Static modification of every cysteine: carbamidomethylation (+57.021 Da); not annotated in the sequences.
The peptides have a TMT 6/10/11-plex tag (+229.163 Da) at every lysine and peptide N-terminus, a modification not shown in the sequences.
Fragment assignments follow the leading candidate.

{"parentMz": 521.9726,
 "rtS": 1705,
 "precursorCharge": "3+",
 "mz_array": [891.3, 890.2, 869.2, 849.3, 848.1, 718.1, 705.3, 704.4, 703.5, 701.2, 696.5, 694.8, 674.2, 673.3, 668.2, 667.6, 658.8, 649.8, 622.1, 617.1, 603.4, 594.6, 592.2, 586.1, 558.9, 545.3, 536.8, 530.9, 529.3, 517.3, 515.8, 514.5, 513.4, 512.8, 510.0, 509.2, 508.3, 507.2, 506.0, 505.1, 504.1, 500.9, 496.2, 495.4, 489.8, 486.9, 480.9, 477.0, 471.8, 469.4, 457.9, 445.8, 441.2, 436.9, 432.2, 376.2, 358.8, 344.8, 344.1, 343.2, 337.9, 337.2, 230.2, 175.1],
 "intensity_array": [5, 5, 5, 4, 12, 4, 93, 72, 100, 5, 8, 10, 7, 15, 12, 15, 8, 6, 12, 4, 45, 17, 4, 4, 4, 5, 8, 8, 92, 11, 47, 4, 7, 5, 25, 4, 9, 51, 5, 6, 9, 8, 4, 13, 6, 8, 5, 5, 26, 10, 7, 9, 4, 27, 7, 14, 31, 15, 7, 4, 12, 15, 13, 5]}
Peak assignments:
y2 +MK 507.2
y3 +D 622.1
y5 +PE 848.1
y6++ +K 603.4
b4++ 471.8
b5++ +D 529.3
b2++ or b1 358.8
y1 or y4++ 376.2
precursor-H2O+++ 515.8
y2 M+1 508.3
y5 M+1 849.3
Likeliest peptide: EKPEDMK
Chance of being right: 0.90
Chemical formula: C60[13C]12H121N12[15N]3O20S; Precursor error: +0.8 ppm; Intensity explained: 33%; Bonds covered: 4 of 6; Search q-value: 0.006; Protein: Signal-induced proliferation-associated 1-like protein 1 (Sipa1l1, Q8C0T5); Taxon: Mus musculus; Residues whose order the peaks leave open: P3-E4, M6-K7

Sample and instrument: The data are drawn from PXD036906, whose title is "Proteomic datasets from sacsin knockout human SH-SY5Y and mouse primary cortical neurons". The sample derives from Mus musculus. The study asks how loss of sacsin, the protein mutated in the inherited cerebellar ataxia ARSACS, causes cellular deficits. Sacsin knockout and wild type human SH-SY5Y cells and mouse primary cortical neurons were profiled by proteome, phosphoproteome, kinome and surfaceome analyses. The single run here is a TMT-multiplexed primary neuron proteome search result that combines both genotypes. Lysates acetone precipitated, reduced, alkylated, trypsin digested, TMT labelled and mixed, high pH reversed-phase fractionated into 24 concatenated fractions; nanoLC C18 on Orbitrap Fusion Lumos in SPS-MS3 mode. The enzyme used for digestion was trypsin. Ion dissociation was performed by CID. The fragment scans are low resolution (about ±0.5 m/z).